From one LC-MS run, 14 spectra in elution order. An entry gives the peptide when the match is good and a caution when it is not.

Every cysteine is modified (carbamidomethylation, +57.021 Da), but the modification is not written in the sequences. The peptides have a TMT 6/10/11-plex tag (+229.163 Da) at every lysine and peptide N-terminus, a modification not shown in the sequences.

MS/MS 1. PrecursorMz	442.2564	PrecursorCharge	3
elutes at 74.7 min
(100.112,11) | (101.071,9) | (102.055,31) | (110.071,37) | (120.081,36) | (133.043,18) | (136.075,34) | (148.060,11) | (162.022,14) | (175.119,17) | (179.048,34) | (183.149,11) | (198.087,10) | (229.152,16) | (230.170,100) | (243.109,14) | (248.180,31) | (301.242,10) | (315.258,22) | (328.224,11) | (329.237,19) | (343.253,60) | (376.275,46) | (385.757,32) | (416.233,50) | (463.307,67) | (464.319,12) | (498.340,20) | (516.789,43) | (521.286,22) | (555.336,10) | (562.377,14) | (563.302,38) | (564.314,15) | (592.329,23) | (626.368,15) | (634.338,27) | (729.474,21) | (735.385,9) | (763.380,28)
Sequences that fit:
  ADFAEVSK	99%
Mass error: +2.5 ppm; Explained intensity: 43%; Bonds covered: 6 of 7; Organism: Equus caballus
Fragment assignments: 230.170 = tag ion, 463.307 = y2, 416.233 = b2, 376.275 = y1, 563.302 = b3, 120.081 = imm(F), 102.055 = imm(E), 763.380 = b5, 634.338 = b4, 562.377 = y3, 735.385 = a5

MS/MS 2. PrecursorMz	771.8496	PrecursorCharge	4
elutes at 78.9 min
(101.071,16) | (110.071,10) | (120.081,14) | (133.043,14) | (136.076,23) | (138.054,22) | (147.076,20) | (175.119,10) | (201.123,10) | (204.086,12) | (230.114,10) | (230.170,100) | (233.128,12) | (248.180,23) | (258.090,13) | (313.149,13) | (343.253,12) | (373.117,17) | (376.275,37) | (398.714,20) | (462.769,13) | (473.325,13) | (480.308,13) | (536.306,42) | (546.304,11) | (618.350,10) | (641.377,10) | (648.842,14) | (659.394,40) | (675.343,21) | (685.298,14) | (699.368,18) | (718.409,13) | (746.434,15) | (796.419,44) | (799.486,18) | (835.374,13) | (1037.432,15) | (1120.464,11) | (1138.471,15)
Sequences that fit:
  TSQECSDTVTQTFPCDSNPYCK as its M+1 isotope	85%
Explained intensity: 58%; Bonds covered: 10 of 21; Organism: Equus caballus
Fragment assignments: 230.170 = tag ion, 796.419 = y4, 536.306 = y2, 376.275 = y1, 136.076 = imm(Y), 675.343 = b4, 398.714 = y4 2+, 699.368 = y3, 373.117 = internal-PCD, 101.071 = imm(Q), 1138.471 = b8, 1037.432 = b7, 120.081 = imm(F), 133.043 = imm(C(cam)), 685.298 = y9 2+, 835.374 = b5, 1120.464 = b8-H2O, 546.304 = b3

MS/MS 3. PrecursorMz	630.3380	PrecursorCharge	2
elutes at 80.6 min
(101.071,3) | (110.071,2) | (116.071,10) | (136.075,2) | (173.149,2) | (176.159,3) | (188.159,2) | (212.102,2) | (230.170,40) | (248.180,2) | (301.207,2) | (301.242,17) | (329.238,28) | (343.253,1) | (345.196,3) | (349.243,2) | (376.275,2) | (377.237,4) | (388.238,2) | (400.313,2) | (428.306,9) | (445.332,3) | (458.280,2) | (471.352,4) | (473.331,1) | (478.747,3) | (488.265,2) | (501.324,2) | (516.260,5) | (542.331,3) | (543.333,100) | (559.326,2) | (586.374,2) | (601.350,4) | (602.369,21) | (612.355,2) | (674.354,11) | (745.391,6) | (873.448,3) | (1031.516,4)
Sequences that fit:
  VETDAQTGLP	99%
Mass error: +0.5 ppm; Explained intensity: 39%; Bonds covered: 8 of 9; Specificity: one end was not made by the enzyme
Fragment assignments: 230.170 = tag ion, 329.238 = b1, 301.242 = a1, 674.354 = b4, 116.071 = y1, 745.391 = b5, 1031.516 = b8, 101.071 = imm(Q), 873.448 = b6, 458.280 = b2, 559.326 = b3

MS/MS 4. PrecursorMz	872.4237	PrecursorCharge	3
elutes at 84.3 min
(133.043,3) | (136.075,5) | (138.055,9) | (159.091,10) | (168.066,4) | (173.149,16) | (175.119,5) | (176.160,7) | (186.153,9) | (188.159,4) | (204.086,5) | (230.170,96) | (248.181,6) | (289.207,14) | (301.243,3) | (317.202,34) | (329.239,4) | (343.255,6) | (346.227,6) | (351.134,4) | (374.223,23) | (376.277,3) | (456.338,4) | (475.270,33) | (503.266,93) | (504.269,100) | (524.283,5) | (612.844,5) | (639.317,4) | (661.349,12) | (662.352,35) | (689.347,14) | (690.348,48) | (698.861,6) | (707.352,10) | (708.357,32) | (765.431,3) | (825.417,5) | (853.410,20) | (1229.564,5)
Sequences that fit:
  VCGLCGNNN[Deamidated]GDLKDDFTTR	60%
  VCGLCGNN[Deamidated]NGDLKDDFTTR	10%
  VCGLCGN[Deamidated]NNGDLKDDFTTR	5%
Fragment assignments, assuming the first: 230.170 = tag ion, 690.348 = y10-NH3 2+, 661.349 = y9-H2O 2+, 698.861 = y10 2+, 524.283 = y4, 175.119 = y1, 612.844 = y8 2+, 329.239 = b1, 133.043 = imm(C(cam)), 301.243 = a1

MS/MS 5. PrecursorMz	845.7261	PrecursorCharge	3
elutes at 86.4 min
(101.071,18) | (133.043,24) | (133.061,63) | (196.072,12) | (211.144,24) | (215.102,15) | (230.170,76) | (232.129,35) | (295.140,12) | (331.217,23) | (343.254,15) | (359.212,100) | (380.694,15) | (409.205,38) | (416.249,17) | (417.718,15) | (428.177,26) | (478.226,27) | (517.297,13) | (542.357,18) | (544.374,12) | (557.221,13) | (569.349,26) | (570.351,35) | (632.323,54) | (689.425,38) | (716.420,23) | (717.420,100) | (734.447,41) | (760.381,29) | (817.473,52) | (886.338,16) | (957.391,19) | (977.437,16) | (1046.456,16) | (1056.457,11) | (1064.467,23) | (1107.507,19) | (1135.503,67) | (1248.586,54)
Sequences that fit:
  WTDQGCSALPSQDEGSGQAVVN	90%
Mass error: +0.7 ppm; Explained intensity: 46%; Bonds covered: 10 of 21; Organism: Equus caballus; Specificity: one end was not made by the enzyme
Fragment assignments: 230.170 = tag ion, 1135.503 = b8, 133.061 = y1, 1248.586 = b9, 632.323 = b3, 232.129 = y2, 760.381 = b4, 428.177 = internal-PSQD, 133.043 = imm(C(cam)), 1064.467 = b7, 1107.507 = a8, 101.071 = imm(Q), 416.249 = b1, 1046.456 = b7-H2O, 977.437 = b6, 215.102 = y2-NH3, 557.221 = internal-PSQDE, 517.297 = b2

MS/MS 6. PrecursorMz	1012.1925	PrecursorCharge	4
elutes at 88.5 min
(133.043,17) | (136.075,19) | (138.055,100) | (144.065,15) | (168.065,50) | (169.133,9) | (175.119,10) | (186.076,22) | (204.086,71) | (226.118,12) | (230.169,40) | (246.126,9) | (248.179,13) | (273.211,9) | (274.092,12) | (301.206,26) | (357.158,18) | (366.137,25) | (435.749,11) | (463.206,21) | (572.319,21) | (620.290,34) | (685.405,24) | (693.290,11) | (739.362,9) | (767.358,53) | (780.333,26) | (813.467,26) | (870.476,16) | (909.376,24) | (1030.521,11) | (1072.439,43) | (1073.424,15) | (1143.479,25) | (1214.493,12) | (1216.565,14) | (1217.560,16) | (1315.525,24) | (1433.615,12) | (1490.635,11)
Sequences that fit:
  APSSLQGCGEGCGPQGCPVCLAQETAAYESTEACGR as its M+1 isotope	90%
Explained intensity: 48%; Bonds covered: 17 of 35; Organism: Equus caballus
Fragment assignments: 1072.439 = y9, 230.169 = tag ion, 780.333 = y7, 301.206 = b1, 813.467 = b6, 1143.479 = y10, 685.405 = b5, 909.376 = y8, 572.319 = b4, 463.206 = y4, 136.075 = imm(Y), 357.158 = internal-CPV, 133.043 = imm(C(cam)), 1217.560 = b10 iso1, 870.476 = b7, 1216.565 = b10, 1214.493 = y11, 1433.615 = b12, 1490.635 = b13, 1030.521 = b8, 693.290 = y6, 175.119 = y1, 273.211 = a1

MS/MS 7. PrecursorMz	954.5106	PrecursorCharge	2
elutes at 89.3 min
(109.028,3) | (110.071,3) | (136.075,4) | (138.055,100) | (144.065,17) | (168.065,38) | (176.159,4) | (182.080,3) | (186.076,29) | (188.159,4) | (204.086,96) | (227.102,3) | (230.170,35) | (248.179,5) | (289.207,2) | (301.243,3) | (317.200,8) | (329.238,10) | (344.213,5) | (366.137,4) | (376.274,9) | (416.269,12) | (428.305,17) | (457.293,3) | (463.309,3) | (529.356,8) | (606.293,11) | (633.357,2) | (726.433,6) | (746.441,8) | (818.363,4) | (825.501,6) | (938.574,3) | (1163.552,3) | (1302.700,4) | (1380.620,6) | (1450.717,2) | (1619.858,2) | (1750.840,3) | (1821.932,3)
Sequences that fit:
  SSSDPDLTWNSLK	40%
Fragment assignments: 230.170 = tag ion, 606.293 = b4, 376.274 = y1, 317.200 = b1, 1302.700 = y9, 818.363 = b6, 289.207 = a1

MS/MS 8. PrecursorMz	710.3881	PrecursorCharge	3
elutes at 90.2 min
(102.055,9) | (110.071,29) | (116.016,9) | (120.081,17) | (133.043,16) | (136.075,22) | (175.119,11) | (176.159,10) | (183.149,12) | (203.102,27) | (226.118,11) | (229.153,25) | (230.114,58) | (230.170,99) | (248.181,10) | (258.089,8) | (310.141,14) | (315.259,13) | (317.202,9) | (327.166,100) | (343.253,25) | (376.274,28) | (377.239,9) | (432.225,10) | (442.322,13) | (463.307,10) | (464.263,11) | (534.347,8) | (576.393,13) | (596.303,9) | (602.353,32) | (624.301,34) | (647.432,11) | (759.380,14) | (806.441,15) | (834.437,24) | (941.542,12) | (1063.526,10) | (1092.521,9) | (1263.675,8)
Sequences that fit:
  LYNVHGDCSYILSK as its M+2 isotope	30%
Fragment assignments: 230.170 = tag ion, 602.353 = b3-H2O, 110.071 = imm(H), 376.274 = y1, 343.253 = b1, 136.075 = imm(Y), 133.043 = imm(C(cam)), 576.393 = y3, 315.259 = a1, 463.307 = y2

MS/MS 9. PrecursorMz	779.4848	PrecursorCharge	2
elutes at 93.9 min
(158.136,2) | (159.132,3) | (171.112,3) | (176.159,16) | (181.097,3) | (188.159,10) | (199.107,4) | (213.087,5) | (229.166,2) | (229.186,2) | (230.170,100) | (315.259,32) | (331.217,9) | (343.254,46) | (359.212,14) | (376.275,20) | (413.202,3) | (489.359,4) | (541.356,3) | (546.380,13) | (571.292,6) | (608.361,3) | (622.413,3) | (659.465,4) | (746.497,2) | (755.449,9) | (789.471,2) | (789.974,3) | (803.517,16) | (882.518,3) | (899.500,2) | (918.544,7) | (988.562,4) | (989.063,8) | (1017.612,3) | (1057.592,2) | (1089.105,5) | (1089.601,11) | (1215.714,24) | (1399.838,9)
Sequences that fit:
  LPTVDGSLGLK	99%
Mass error: +0.5 ppm; Explained intensity: 73%; Bonds covered: 9 of 10; Specificity: one end was not made by the enzyme
Fragment assignments: 230.170 = tag ion, 343.254 = b1, 315.259 = a1, 1215.714 = y10, 376.275 = y1, 803.517 = y6, 546.380 = y3, 755.449 = b5, 918.544 = y7, 659.465 = y4, 489.359 = y2, 199.107 = internal-PT, 413.202 = internal-PTVD, 181.097 = internal-PT-H2O, 608.361 = y10 2+, 541.356 = b3, 171.112 = internal-LG, 1017.612 = y8, 622.413 = b4-H2O, 746.497 = y5, 899.500 = b7

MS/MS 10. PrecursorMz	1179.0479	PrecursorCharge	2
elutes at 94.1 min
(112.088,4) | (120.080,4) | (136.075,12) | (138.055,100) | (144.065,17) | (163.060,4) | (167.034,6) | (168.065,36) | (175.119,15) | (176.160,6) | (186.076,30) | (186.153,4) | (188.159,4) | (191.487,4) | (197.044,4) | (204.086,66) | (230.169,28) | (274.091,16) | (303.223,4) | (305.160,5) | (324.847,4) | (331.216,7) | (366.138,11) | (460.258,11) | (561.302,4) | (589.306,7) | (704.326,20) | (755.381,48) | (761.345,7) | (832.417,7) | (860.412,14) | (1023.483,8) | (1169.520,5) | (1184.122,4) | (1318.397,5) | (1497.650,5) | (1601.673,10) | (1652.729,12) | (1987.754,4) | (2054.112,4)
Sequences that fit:
  TEEDGVYSVNYDGYNVFR as its M+1 isotope	55%
  TEEDGVYSVN[Deamidated]YDGYNVFR	40%
The extra dalton could be deamidation or an isotope peak.
Fragment assignments, assuming the first: 755.381 = y6, 230.169 = tag ion, 704.326 = b4, 175.119 = y1, 860.412 = b6, 136.075 = imm(Y), 460.258 = b2, 1023.483 = b7, 589.306 = b3, 832.417 = a6, 331.216 = b1, 761.345 = b5, 305.160 = y2-NH3, 561.302 = a3, 120.080 = imm(F), 303.223 = a1, 112.088 = imm(R-NH3)

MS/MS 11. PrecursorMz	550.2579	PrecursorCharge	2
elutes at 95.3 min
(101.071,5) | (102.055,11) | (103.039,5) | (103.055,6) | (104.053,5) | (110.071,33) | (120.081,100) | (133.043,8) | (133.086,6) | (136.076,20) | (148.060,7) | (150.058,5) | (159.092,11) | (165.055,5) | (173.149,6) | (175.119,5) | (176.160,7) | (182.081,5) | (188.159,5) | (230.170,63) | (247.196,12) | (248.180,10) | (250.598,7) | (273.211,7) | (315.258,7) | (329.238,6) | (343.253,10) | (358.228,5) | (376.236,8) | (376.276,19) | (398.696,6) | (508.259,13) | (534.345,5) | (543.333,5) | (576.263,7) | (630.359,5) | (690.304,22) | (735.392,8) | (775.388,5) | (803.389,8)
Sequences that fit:
  CGENLFM	55%
Fragment assignments: 120.081 = imm(F), 230.170 = tag ion, 690.304 = b4, 102.055 = imm(E), 133.043 = imm(C(cam)), 803.389 = b5, 576.263 = b3, 150.058 = y1, 104.053 = imm(M)

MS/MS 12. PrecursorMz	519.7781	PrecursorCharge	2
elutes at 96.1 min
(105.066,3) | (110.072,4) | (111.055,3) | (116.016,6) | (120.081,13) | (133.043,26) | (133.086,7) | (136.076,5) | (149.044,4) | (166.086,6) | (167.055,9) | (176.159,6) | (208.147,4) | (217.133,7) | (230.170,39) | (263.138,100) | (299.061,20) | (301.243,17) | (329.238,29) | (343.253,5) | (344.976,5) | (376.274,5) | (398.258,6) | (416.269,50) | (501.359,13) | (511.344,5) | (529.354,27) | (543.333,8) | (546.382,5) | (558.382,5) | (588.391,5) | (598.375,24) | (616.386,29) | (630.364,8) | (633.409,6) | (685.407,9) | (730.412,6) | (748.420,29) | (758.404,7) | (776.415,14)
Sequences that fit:
  VSISCPF	99%
Mass error: -0.2 ppm; Explained intensity: 76%; Bonds covered: 6 of 6; Organism: Equus caballus; Specificity: one end was not made by the enzyme
Fragment assignments: 263.138 = y2, 416.269 = b2, 230.170 = tag ion, 329.238 = b1, 616.386 = b4, 748.420 = a5, 529.354 = b3, 133.043 = imm(C(cam)), 598.375 = b4-H2O, 301.243 = a1, 776.415 = b5, 120.081 = imm(F), 501.359 = a3, 758.404 = b5-H2O, 398.258 = b2-H2O, 166.086 = y1, 511.344 = b3-H2O, 588.391 = a4

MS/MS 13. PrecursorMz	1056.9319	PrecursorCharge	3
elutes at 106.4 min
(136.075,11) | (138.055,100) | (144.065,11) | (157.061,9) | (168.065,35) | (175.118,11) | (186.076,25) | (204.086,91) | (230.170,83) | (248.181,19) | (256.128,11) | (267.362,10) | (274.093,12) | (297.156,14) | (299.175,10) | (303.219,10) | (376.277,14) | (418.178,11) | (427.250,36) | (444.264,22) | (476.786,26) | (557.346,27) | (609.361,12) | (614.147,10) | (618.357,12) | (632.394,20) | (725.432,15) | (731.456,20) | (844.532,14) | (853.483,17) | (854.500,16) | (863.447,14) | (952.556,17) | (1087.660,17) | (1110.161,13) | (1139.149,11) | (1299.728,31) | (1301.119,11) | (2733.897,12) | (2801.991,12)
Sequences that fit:
  VDLPAQVLTSVSVSQNPDGSVLVQQK as its M+2 isotope	90%
Explained intensity: 36%; Bonds covered: 11 of 25; Organism: Equus caballus
Fragment assignments: 230.170 = tag ion, 1299.728 = y10, 557.346 = b3, 444.264 = b2, 731.456 = y4, 632.394 = y3, 952.556 = b7, 853.483 = b6, 1087.660 = y8, 725.432 = b5, 376.277 = y1, 844.532 = y5, 297.156 = internal-PAQ

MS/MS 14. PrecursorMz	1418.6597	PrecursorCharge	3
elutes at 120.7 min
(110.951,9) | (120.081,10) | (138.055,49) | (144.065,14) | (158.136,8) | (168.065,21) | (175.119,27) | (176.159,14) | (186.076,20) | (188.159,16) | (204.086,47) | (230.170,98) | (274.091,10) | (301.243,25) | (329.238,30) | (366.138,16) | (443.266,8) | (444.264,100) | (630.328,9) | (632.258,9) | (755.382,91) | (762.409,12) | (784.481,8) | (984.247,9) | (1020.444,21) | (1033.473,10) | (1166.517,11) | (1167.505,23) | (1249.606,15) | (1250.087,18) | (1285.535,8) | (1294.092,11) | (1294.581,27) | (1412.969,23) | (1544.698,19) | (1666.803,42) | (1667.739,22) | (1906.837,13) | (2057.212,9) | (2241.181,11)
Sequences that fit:
  VN[Deamidated]GECTEFPMVFDKTEEDGVYSLNYDGYNVFR	90%
Mass error: -1.8 ppm; Explained intensity: 51%; Bonds covered: 9 of 31; Organism: Equus caballus
Fragment assignments: 444.264 = b2, 230.170 = tag ion, 755.382 = y6, 329.238 = b1, 175.119 = y1, 301.243 = a1, 1412.969 = prec-NH3 3+, 1167.505 = b8, 1020.444 = b7, 1249.606 = y19 2+, 1033.473 = y8, 120.081 = imm(F), 630.328 = b4

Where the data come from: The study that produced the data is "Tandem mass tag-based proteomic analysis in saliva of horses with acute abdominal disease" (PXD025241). The analysed material came from Equus caballus. The study asks how the salivary proteome of horses changes with acute abdominal disease, to find possible biomarkers. Saliva from diseased horses and healthy horses was labelled with TMT 6-plex and run in multiplexed sets, each containing a pooled internal standard. Recorded for this sample: material: saliva; mixed conditions: acute abdominal disease and healthy horses with pooled internal standard. Digested with trypsin. Run on Q Exactive Plus.